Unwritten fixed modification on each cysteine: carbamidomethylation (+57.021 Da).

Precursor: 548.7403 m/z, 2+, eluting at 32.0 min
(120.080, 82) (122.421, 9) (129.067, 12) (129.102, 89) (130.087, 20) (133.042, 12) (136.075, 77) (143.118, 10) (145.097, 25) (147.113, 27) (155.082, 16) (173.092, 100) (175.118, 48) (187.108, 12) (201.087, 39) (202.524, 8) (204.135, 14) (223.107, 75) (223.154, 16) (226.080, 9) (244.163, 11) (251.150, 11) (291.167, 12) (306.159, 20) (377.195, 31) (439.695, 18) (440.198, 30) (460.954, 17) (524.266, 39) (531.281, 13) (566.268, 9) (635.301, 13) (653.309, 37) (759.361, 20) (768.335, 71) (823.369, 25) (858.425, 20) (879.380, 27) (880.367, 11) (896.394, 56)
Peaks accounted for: y(1) at 175.118; y(2) at 306.159; y(3) at 377.195; y(4) at 524.266; y(5) at 653.309; y(6) at 768.335; y(7) at 896.394; b(2) at 201.087; y(5)-H2O at 635.301; y(7)-H2O++ at 439.695; a(2) at 173.092; imm(F) at 120.080
Hits:
- AEQDEFAMR (prob. 0.99)
Modified residues: none
Elemental formula: C45H69N13O17S
Calculated monoisotopic mass: 1095.4655 Da
Precursor error: +0.5 ppm
Cleavages seen: 7 of 8
Measured neutral mass: 1095.466 Da
Residues the ladder does not order: A1-E2

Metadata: Proteins were cut into peptides with trypsin. Instrument | Q Exactive HF.